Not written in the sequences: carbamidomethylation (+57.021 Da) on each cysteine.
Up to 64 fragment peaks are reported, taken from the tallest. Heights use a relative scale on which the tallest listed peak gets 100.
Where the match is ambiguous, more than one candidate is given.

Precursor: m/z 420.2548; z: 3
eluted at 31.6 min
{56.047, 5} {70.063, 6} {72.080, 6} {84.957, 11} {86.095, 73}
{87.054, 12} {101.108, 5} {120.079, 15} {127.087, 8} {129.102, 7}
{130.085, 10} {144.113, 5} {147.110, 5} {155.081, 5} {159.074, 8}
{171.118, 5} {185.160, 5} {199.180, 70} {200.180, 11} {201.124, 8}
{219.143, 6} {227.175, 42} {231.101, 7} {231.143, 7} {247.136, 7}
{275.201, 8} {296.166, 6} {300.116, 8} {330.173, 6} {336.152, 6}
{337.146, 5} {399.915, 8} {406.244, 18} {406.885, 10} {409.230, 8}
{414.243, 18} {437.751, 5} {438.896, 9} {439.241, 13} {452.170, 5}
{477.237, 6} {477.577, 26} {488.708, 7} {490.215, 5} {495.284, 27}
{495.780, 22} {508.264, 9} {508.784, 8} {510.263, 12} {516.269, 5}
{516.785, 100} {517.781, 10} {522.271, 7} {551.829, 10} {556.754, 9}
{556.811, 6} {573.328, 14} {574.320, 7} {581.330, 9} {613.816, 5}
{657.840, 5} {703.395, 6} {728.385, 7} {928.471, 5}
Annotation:
y1: 147.110
y4^2: 231.143
y6: 703.395
y7^2: 437.751
y9^2: 516.785
y10^2: 573.328
b2: 227.175
b10^2: 556.811
y1-18: 129.102
y1-17: 130.085
a2: 199.180
prec-18^3: 414.243
internal LS: 201.124
internal SAK(carb): 330.173
imm L/I: 86.095
imm K: 101.108
Match: LLSAK(carb)LEGEKK
Assignment confidence: moderate
Alternative assignments: LLSAKLEGEK(carb)K - very weak
Protein match: Translationally-controlled tumor protein homolog (L484_023512, W9RVE9)

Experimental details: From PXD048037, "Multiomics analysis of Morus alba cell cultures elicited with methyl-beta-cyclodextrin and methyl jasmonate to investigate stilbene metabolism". Derived from Morus alba. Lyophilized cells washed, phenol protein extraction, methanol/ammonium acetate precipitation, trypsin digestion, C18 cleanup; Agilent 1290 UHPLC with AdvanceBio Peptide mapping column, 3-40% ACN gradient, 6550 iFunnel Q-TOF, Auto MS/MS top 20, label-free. The sample: material: suspension culture cells; extract: total protein, phenol extraction, tryptic digest. Proteolysis: trypsin. Mass spectrometer: 6550 iFunnel Q-TOF LC/MS. Fragmentation method: CID.